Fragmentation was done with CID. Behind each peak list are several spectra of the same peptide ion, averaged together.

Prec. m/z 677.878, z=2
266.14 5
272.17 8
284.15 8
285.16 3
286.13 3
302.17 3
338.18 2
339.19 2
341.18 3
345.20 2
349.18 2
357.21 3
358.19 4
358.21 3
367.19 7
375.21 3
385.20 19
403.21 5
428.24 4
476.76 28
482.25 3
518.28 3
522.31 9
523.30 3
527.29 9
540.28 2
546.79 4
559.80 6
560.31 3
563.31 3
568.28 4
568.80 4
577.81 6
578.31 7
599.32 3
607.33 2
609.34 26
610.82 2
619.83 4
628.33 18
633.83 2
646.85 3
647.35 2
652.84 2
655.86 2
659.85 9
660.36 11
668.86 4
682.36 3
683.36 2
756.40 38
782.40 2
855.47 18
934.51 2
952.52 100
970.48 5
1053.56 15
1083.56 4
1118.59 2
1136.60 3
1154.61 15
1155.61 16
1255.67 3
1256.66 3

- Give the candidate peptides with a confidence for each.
  1. VTTTPVFSHIPR 99%

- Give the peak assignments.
  272.17 y2 | 284.15 b3-18 | 285.16 b3-18+i | 302.17 b3 | 338.18 SHI internal | 375.21 a4 | 385.20 b4-18 | 403.21 b4 | 428.24 y7(2+) | 476.76 y8(2+) | 482.25 b5-18 | 518.28 y9-18(2+) | 522.31 y4 | 527.29 y9(2+) | 568.28 PVFSH internal | 568.80 y10-18(2+) | 577.81 y10(2+) | 578.31 y10(2+)+i | 599.32 b6 | 609.34 y5 | 619.83 y11-17(2+) | 628.33 y11(2+) | 668.86 precursor-18(2+) | 756.40 y6 | 855.47 y7 | 934.51 y8-18 | 952.52 y8 | 970.48 b9 | 1053.56 y9 | 1083.56 b10 | 1136.60 y10-18 | 1154.61 y10 | 1155.61 y10+i | 1255.67 y11 | 1256.66 y11+i

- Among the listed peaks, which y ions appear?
  y2, y4, y5, y6, y7, y8, y9, y10 and y11.